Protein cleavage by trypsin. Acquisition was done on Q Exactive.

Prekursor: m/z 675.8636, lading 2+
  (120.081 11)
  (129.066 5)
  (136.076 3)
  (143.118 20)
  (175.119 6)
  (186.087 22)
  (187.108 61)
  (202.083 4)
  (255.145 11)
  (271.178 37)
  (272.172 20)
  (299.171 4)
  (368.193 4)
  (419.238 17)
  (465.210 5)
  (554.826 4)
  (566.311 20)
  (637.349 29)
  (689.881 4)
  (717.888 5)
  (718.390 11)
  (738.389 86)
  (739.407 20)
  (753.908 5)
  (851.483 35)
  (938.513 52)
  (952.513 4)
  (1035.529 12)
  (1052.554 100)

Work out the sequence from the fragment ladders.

Neutral precursor mass: 1349.713 Da, from m/z 675.8636 at charge 2+.

y series, read from the C-terminus, starting from water plus a proton (19.018):
y1 175.119: +156.101 = R
y2 272.172: +97.053 = P
y3 419.238: +147.066 = F
y4 566.311: +147.073 = F
y5 637.349: +71.038 = A
y6 738.389: +101.040 = T
y7 851.483: +113.094 = L/I
y8 938.513: +87.030 = S
y9 1052.554: +114.041 = N
Going from the last y ion to the whole peptide (MH+): 298.17 = an unread stretch

With a proton (1.007) as the starting point, the b ladder from the N-terminus reads:
b ion 129.066: +128.059 = a gap, perhaps Q, or A + G
b ion 186.087: +57.021 = G
b ion 299.171: +113.084 = L/I

Combined: <gap 128.059>GLNSLTAFFPR. These steps give only the mass of each gap. Each L may be isoleucine.

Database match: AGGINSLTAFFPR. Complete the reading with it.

128.059 = AG (calculated 128.059)
Peptide mass: 1349.709 Da (calculated).

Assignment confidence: 0.99
Fragment ions: 175.119 y1, 272.172 y2, 419.238 y3, 566.311 y4, 637.349 y5, 738.389 y6, 851.483 y7, 938.513 y8, 1052.554 y9, 129.066 b2, 186.087 b3, 299.171 b4, 255.145 y2-NH3, 1035.529 y9-NH3, 271.178 a4, 202.083 int(NS), 120.081 imm F